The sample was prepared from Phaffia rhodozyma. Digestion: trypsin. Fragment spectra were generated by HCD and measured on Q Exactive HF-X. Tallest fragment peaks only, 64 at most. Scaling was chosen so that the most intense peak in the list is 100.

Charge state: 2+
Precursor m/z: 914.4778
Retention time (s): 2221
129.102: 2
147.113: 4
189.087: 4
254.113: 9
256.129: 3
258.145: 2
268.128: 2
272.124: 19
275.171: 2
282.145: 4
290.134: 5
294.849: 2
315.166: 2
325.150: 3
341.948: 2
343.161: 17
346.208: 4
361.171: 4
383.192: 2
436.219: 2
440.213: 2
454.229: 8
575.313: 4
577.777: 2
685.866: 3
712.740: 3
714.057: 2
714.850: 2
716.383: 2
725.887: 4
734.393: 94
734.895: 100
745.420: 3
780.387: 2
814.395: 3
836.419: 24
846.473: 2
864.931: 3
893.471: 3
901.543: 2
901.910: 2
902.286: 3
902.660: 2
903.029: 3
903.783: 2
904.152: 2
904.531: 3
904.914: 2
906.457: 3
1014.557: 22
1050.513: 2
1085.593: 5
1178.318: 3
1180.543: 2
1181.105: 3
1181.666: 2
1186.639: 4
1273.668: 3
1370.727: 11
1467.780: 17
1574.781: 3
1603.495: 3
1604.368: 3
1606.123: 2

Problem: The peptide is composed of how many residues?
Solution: Number of residues: 19.

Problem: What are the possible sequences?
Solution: STTAPPSTAPATGITQAQK
Estimated probability: 99%

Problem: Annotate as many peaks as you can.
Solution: 147.11 y1, 275.17 y2, 346.21 y3, 575.31 y5, 745.42 y7, 846.47 y8, 1014.56 y10, 1085.59 y11, 1186.64 y12, 1273.67 y13, 1370.73 y14, 685.87 y14^2+, 1467.78 y15, 734.39 y15^2+, 189.09 b2, 290.13 b3, 361.17 b4, 814.40 b9, 129.10 y1-H2O, 258.15 y2-NH3, 725.89 y15-NH3^2+, 272.12 b3-H2O, 343.16 b4-H2O, 440.21 b5-H2O, 282.15 internal PPS, 383.19 internal PPST, 454.23 internal PPSTA, 734.90 y15^2+ 13C